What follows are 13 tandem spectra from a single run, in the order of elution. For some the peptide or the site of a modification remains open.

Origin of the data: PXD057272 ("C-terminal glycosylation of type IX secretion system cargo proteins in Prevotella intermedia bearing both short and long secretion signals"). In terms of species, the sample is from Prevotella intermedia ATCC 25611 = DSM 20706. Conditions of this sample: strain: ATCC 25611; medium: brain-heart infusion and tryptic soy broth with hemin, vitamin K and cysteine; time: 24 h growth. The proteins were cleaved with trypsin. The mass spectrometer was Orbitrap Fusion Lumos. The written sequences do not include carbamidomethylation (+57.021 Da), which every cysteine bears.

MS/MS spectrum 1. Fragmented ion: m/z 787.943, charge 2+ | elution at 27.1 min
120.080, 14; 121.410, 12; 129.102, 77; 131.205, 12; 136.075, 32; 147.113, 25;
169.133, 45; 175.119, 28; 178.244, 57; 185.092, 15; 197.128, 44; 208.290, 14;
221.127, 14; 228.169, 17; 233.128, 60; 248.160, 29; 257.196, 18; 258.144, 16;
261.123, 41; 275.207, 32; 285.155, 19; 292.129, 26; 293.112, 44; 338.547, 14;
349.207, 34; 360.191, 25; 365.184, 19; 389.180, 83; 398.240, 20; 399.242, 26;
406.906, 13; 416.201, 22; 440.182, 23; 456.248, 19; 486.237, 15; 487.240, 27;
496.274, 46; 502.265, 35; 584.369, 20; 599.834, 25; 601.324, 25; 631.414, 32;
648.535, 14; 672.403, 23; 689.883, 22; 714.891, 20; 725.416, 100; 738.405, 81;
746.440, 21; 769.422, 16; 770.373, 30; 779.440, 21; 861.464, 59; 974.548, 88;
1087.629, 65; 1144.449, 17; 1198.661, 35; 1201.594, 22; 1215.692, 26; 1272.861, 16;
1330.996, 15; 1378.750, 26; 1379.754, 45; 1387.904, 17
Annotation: y1-H2O 129.102, imm. Y 136.075, y1 147.113, a2 169.133, b2 197.128, y2-H2O 257.196, y2 275.207, b3 360.191, int PYQ 389.180, int PYQL 502.265, y10-NH3²⁺ 599.834, b5 601.324, y5 631.414, y11²⁺ 689.883, b12²⁺ 714.891, y12²⁺ 738.405, y6 746.440, parent-NH3²⁺ 779.440, y7 861.464, y8 974.548, y9 1087.629, y10-NH3 1198.661, b10 1201.594, y10 1215.692, y11 1378.750
Call: VPYQLIDDEKVKK (confidence 0.99)

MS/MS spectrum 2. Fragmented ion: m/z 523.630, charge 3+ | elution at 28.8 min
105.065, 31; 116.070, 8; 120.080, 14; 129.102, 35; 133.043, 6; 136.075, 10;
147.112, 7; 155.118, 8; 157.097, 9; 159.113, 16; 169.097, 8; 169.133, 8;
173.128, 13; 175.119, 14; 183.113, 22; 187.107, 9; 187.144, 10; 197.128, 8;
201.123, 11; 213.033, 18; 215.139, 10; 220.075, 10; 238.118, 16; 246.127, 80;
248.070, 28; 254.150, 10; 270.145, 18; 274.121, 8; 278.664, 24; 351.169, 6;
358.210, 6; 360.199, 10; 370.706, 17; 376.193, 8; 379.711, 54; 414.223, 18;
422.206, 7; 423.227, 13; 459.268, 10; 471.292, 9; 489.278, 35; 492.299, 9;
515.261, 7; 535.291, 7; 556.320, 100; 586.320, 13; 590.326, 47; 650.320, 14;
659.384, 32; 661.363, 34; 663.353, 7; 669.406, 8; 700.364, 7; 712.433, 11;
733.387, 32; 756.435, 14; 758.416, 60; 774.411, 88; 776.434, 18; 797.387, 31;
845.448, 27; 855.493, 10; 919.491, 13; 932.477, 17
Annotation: a2 159.113, b2-H2O 169.097, y1 175.119, b2 187.107, y5²⁺ 278.664, y3 360.199, y4 459.268, y5 556.320, y6 669.406, b6 700.364, y7 756.435
Call: SVKQEQLSIPVNAR (confidence 0.70); SVKQEQISIPVNAR (confidence 0.30)
Leucine and isoleucine cannot be told apart here.
Looks chimeric with: LSSPATLNSR, charge 2, m/z 523.28; its peaks: b2 201.123, y3 376.193, y4 489.278, y5 590.326, y6 661.363, y7 758.416, y8 845.448, y9 932.477

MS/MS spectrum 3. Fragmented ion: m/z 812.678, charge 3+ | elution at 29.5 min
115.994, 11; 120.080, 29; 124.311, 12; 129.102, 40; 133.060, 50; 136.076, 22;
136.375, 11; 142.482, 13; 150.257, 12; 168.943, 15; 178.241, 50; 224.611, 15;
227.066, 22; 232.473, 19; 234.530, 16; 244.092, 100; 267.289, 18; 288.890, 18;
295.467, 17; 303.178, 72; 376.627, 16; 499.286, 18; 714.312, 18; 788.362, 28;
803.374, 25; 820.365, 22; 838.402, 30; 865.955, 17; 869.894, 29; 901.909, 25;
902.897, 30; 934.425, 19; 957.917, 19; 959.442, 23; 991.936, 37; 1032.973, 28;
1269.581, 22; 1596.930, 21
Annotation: imm. F 120.080, imm. Y 136.076, b2-NH3 227.066, b2 244.092, y3 303.178, y15-CH4SO²⁺ 788.362, y15²⁺ 820.365, y16-CH4SO²⁺ 869.894, y16²⁺ 901.909
Call: DQFDQYGRPEVSM[Oxidation]TM[Oxidation]NSDGAR (confidence 0.60); something else (confidence 0.40)

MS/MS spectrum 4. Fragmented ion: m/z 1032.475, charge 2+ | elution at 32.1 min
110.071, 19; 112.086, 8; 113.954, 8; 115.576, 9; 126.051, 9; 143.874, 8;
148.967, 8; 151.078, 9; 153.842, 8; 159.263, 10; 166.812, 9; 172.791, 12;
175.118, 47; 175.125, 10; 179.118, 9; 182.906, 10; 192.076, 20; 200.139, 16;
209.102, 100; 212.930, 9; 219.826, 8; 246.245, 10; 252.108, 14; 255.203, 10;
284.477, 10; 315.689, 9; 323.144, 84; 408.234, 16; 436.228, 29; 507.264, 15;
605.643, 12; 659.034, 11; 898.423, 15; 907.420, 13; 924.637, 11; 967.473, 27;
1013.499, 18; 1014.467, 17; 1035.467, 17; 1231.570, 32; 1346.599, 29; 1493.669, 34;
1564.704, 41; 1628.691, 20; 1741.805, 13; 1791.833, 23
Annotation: imm. H 110.071, imm. R-NH3 112.086, y1 175.118, b2 209.102, int HN 252.108, b3 323.144, a4 408.234, b4 436.228, b5 507.264, y10 1035.467, y14-CH4SO 1493.669, y16 1741.805, y17-CH4SO 1791.833
Call: AHNIAFDM[Oxidation]IQSESSAGVDR (confidence 0.90)

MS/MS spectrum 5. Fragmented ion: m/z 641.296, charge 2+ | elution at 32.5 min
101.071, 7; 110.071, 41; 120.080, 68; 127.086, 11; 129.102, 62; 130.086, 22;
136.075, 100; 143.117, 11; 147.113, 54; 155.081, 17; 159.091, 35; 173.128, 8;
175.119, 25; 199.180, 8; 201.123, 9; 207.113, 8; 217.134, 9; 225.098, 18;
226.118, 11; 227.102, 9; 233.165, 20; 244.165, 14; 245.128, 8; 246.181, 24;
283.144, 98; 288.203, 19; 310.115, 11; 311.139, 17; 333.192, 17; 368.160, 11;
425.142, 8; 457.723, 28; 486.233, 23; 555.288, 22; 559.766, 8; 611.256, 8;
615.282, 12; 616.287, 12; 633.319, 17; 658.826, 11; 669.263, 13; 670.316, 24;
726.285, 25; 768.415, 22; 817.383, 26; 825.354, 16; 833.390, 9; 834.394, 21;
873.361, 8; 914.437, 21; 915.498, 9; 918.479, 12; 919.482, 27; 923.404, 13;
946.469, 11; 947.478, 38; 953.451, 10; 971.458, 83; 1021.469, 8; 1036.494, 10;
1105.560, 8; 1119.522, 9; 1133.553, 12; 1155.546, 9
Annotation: imm. H 110.071, imm. F 120.080, int GP-CO 127.086, y1-H2O 129.102, y1-NH3 130.086, imm. Y 136.075, y1 147.113, int GP 155.081, int PF-CO 217.134, int PF 245.128, y2 246.181, a2 283.144, int DGH 310.115, b2 311.139, b3 368.160, int DGHD 425.142, y8²⁺ 457.723, y9²⁺ 486.233, y5 555.288, y10²⁺ 559.766, int PFDGHD 669.263, y6 670.316, y7 817.383, y8 914.437, y9-H2O 953.451, y9 971.458
Call: YFGPFDGHDVK (confidence 0.99)

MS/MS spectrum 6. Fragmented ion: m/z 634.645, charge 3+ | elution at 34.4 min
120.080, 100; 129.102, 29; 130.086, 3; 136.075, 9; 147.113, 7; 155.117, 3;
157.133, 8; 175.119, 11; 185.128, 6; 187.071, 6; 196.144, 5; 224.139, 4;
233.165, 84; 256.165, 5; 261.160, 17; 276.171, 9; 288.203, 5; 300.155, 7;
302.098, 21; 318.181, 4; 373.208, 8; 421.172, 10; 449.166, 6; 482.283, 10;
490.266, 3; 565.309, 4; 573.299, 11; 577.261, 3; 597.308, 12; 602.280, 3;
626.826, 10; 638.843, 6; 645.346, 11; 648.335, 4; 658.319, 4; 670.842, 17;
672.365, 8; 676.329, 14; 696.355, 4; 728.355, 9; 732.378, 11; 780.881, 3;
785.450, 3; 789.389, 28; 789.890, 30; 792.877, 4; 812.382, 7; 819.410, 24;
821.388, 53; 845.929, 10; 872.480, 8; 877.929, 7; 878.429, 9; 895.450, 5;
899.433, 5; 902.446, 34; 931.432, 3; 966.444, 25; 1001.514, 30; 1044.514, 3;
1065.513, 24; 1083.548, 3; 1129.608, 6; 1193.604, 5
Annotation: imm. F 120.080, imm. Y 136.075, y1 175.119, int GE 187.071, a2 233.165, b2 261.160, int FK 276.171, y2 288.203, int LGE 300.155, int GED 302.098, b3 318.181, int VM[Oxidation]SS 421.172, int GEDF 449.166, y4 482.283, int DFKV 490.266, y10-CH4SO²⁺ 565.309, b10-NH3²⁺ 577.261, y10²⁺ 597.308, y11-CH4SO²⁺ 638.843, y5 645.346, y11²⁺ 670.842, y12-CH4SO²⁺ 696.355, y12²⁺ 728.355, y6 732.378, y14-CH4SO²⁺ 789.389, y14-CH4SO²⁺ isotope 789.890, y13²⁺ 792.877, y14-H2O²⁺ 812.382, y7 819.410, y14²⁺ 821.388, y15-CH4SO²⁺ 845.929, y15²⁺ 877.929, y15²⁺ isotope 878.429, y8-CH4SO 902.446, y8 966.444, y9-CH4SO 1001.514, y9 1065.513, y10-CH4SO 1129.608, y10 1193.604
Call: FLGEDFKVM[Oxidation]SSYGHIR (confidence 0.99)

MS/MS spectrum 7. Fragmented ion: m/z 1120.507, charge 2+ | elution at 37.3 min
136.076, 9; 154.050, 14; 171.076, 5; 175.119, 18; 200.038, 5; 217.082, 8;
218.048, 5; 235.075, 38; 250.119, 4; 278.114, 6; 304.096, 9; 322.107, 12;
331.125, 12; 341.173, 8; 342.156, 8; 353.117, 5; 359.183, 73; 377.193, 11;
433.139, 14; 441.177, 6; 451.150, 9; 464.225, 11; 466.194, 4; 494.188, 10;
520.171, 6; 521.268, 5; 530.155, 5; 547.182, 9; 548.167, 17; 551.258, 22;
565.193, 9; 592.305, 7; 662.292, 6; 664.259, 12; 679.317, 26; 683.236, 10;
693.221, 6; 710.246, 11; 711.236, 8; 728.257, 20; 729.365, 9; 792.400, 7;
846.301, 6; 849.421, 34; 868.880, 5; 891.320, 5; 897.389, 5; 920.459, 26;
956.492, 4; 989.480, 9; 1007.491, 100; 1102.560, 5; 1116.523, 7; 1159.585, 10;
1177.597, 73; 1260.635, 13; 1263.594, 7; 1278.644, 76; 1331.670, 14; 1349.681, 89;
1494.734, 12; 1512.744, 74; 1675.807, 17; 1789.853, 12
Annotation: y1 175.119, y5 521.268, y6 592.305, y7 729.365, y16²⁺ 868.880, y17²⁺ 897.389, y10 956.492, y11 1116.523, y12 1263.594
Call: VISFGPSCEFCGGIHATSTGR (confidence 0.90)

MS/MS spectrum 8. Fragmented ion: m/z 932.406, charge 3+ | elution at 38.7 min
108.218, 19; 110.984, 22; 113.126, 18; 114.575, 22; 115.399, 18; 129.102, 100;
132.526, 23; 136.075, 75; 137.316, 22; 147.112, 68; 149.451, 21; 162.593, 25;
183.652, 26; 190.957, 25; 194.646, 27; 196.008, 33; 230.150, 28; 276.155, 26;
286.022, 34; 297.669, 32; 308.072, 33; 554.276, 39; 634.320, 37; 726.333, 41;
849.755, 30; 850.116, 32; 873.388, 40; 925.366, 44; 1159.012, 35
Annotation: y1-H2O 129.102, imm. Y 136.075, y1 147.112, b2 230.150, y2 276.155, y6 726.333, y7 873.388
Call: TKPGYENYSNLNACM[Oxidation]YFYEASEK (confidence 0.60); something else (confidence 0.40)

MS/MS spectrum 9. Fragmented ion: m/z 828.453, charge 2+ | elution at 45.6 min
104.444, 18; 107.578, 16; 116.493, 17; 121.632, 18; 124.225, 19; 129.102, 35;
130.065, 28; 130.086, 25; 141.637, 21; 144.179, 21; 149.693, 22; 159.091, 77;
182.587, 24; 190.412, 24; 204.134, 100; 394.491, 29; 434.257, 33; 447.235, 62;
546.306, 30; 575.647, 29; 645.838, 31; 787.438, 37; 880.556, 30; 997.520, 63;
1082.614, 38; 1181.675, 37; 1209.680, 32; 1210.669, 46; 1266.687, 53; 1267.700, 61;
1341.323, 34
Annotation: y1-H2O 129.102, y1-NH3 130.086, imm. W 159.091, y2 204.134, y4 447.235, y5 546.306, y8 787.438, b9 997.520, a11 1181.675, b11 1209.680, b12 1266.687, b12 isotope 1267.700
Call: INRDWAIGAIVGWGK (confidence 0.90)

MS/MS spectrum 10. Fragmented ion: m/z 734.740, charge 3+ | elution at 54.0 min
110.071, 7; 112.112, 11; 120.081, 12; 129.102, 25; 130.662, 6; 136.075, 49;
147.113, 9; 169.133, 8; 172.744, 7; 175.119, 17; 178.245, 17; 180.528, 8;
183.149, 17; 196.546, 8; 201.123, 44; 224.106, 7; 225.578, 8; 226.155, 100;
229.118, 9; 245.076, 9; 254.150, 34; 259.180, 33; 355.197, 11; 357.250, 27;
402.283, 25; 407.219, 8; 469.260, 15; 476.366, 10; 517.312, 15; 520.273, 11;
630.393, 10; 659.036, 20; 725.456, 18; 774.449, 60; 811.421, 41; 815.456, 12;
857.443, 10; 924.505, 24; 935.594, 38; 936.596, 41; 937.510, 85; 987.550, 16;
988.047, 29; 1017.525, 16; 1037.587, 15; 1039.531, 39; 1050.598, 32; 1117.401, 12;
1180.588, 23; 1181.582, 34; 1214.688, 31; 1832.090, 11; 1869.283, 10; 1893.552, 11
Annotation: imm. Y 136.075, y1 175.119, a2 201.123, b2 229.118, int PKE 355.197, y3 402.283, y8²⁺ 469.260, y4 517.312, b9²⁺ 520.273, y5 630.393, y7 774.449, y8 937.510, y17²⁺ 987.550, y17²⁺ isotope 988.047, b9 1039.531, y9 1050.598
Call: DIPKEVLDEILYGSLDKVR (confidence 0.98)

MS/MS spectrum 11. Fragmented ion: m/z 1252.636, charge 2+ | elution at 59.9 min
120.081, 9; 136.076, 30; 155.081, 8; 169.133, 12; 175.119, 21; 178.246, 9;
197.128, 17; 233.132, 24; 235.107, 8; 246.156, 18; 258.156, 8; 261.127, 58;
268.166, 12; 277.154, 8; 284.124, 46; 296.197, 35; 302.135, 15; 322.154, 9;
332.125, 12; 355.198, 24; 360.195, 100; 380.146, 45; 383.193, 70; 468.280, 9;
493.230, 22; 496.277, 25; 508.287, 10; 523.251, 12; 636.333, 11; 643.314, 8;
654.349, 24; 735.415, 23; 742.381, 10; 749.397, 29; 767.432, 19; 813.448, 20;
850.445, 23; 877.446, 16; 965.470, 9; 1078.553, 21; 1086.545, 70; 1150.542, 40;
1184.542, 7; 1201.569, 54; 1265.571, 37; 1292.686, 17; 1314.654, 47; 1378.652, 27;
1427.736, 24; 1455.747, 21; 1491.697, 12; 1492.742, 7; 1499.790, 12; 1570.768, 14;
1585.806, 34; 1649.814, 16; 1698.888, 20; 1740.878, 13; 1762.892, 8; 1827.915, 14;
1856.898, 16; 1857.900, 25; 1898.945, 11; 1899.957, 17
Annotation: imm. Y 136.076, y1 175.119, b3 380.146, b4 493.230, y4 508.287, y6 735.415, y7 850.445, y8 965.470, y9 1078.553, y11 1292.686, y12 1455.747, y13 1570.768, y15 1740.878, y16 1827.915, y17 1898.945, y17 isotope 1899.957
Call: TDYLIASGLDYTILDDNIGYLR (confidence 0.99)

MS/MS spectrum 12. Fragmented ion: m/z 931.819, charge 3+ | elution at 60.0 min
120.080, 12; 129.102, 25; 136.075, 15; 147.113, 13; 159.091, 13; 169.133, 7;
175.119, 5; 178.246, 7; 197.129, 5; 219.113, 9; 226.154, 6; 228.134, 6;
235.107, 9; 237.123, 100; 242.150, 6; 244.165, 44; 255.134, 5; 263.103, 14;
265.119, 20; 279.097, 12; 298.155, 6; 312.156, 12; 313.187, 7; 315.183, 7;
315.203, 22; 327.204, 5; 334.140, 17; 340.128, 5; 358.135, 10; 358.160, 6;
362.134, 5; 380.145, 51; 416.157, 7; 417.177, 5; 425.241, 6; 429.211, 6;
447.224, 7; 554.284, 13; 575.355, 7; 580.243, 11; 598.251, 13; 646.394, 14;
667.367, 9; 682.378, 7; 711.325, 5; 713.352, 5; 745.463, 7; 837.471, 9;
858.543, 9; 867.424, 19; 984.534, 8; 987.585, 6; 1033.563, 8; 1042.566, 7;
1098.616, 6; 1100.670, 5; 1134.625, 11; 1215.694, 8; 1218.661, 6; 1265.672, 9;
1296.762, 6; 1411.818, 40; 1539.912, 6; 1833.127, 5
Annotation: imm. F 120.080, y1-H2O 129.102, imm. Y 136.075, y1 147.113, imm. W 159.091, int PV-CO 169.133, int PV 197.129, int FA 219.113, y2-H2O 226.154, int DF-CO 235.107, a2 237.123, int IQ 242.150, y2 244.165, int DF 263.103, b2 265.119, int YD 279.097, int PVD 312.156, int AIQ 313.187, y6-NH3²⁺ 315.183, y3 315.203, int DFA 334.140, int QND 358.135, int DLE 358.160, b3-H2O 362.134, b3 380.145, int NDW 416.157, int PVDL 425.241, int DFAI 447.224, int PVDLE 554.284, y5 575.355, b5-H2O 580.243, b5 598.251, y6 646.394, int PVDLEI 667.367, y7 745.463, y8 858.543, y9 987.585, y19²⁺ 1098.616, y10 1100.670, y11 1215.694, y12-H2O 1296.762, y13 1411.818, y14 1539.912
Call: TYDFAIQNDWKPVDLEIVAFIAPK (confidence 0.99)

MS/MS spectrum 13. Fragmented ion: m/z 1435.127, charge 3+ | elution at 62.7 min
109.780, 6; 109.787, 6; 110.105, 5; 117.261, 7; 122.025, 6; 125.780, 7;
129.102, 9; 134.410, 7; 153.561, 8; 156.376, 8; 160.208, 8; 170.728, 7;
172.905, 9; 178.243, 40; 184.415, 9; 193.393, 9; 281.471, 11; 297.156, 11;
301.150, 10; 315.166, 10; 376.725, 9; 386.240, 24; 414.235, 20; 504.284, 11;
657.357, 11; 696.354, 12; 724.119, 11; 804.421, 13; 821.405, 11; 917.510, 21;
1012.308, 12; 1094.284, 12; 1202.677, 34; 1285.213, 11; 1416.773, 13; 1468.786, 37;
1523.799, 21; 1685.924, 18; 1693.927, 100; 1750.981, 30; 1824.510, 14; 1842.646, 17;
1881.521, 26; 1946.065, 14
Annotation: b3-H2O 297.156, int SNV 301.150, b3 315.166, a4 386.240, b4 414.235, int KDFL 504.284, b6 657.357, b7 804.421, b8 917.510, y11 1202.677, y13 1416.773, y29-NH3²⁺ 1523.799, y32²⁺ 1693.927, y35²⁺ 1881.521
Call: ISNVKDFLPILQPAAESGRPLLVIAEDVDSEALTTLVVNR (confidence 0.60); something else (confidence 0.40)